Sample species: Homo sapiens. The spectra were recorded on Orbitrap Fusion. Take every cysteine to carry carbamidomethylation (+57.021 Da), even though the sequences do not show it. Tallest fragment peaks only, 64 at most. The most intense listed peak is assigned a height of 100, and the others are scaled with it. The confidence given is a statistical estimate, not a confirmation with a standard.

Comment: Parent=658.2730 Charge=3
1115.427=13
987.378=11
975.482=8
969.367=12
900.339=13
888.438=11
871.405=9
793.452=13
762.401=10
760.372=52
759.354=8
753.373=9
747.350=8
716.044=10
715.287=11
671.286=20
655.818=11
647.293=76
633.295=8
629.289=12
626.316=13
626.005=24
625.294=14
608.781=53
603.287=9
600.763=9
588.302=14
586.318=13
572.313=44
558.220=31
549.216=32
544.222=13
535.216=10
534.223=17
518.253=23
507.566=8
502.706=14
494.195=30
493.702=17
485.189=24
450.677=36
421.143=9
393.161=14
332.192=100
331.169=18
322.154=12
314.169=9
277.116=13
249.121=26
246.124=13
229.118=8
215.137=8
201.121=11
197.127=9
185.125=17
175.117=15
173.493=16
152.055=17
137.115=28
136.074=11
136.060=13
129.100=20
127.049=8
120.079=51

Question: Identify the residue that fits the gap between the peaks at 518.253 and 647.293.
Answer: The observed gap, 129.040, agrees with the residue mass of glutamate (E), 129.043.

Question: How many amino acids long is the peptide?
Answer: Number of residues: 16.

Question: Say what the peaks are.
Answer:
- y1, 185.13
- y2, 332.19
- y4, 518.25
- y5, 647.29
- y6, 760.37
- y7, 888.44
- y8, 975.48
- y11^2, 671.29
- y5-18, 629.29
- y7-17, 871.41
- b4-98, 421.14
- b5-98, 534.22
- b7-98^2, 393.16
- b8-98, 900.34
- b8-98^2, 450.68
- b9-98, 987.38
- b9-98^2, 494.20
- b10-98, 1115.43
- b10-98^2, 558.22
- int. IEA, 314.17
- imm F, 120.08

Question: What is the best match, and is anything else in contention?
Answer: (+42.01)-S(+79.97)GDHLHNDSQIEADFR(+10.01)
P(correct): 0.99

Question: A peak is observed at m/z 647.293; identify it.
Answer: The signal at m/z 647.293 corresponds to y5, namely the last 5 residues (EADFR), charge 1+.